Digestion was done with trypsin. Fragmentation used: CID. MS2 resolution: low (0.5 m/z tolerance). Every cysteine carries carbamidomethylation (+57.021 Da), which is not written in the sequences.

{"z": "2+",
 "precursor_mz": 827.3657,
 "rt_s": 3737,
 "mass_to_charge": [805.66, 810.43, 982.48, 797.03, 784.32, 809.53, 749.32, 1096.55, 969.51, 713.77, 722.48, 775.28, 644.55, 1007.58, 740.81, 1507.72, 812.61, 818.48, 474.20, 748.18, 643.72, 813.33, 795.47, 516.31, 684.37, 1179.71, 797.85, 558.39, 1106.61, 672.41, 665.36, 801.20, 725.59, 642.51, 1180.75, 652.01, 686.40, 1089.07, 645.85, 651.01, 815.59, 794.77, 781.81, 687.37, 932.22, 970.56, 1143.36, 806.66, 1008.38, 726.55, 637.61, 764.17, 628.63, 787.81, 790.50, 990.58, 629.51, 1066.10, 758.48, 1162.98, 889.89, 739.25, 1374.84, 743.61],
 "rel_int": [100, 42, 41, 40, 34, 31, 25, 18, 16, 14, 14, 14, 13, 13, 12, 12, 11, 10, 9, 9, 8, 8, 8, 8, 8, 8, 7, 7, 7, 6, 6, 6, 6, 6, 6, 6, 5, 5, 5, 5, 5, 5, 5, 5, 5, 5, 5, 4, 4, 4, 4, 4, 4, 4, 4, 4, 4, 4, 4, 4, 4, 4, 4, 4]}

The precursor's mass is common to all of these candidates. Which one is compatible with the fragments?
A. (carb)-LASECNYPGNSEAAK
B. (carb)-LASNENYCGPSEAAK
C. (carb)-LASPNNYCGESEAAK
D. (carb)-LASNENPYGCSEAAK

(D)
Count of matched b and y ions: 3 for A, 7 for B, 3 for C and 10 for D.

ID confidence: probable
Peak annotations: 558.39 (b5), 644.55 (a6), 665.36 (y6), 672.41 (b6), 713.77 (y13++), 722.48 (y7), 749.32 (y14++), 818.48 (parent-H2O++), 982.48 (y9), 1096.55 (y10), 1507.72 (b14)